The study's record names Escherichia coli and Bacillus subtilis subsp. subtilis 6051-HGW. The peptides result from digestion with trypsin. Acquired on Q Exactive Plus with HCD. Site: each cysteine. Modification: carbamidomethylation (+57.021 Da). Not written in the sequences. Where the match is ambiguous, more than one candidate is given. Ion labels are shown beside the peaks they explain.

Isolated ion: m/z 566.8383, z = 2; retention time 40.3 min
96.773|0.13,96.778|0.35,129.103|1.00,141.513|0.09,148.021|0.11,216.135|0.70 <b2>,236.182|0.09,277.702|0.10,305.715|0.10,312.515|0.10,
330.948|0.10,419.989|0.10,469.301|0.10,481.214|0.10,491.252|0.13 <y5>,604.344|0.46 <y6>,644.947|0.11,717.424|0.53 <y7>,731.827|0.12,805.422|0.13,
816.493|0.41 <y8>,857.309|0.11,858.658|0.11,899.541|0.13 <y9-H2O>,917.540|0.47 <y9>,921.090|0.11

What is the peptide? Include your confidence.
{"SKTVILSTGAR": "very high"}

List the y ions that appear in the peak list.
y5, y6, y7, y8 and y9.

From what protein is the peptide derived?
NADH dehydrogenase (ahpF, P42974, Bacillus subtilis), residues 307 to 317.